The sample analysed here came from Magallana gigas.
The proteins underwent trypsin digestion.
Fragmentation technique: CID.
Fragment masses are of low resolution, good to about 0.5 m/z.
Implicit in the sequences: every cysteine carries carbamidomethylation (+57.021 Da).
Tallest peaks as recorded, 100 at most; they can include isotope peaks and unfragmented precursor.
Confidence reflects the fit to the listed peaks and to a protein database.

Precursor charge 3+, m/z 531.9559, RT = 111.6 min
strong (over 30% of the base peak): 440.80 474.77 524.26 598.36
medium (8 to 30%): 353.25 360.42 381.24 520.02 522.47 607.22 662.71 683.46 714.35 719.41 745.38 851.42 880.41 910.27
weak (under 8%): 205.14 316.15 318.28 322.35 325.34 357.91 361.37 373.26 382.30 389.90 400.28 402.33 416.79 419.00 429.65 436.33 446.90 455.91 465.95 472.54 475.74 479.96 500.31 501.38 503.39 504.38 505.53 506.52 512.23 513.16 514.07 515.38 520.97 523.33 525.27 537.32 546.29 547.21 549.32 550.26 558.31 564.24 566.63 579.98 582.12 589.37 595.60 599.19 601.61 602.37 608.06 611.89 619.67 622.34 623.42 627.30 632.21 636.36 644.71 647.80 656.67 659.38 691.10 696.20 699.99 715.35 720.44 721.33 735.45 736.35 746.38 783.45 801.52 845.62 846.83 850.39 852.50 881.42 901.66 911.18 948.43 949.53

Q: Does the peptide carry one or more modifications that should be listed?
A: Negative.

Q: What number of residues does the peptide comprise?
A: Length: 15 residues.

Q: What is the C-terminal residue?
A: Lysine [K].

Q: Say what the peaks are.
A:
436.33	y4
537.32	y5 +T
636.36	y6 +V
783.45	y7 +F
880.41	y8 +P
440.80	y8^2
598.36	y11^2 +FPA
683.46	y13^2 +AV
546.29	b5
714.35	b7 +PA
381.24	b4-H2O
382.30	b4-H2O 13C
715.35	b7 13C
881.42	y8 13C

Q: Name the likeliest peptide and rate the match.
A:
1) EVAVFPAPFVTSTTK - 99%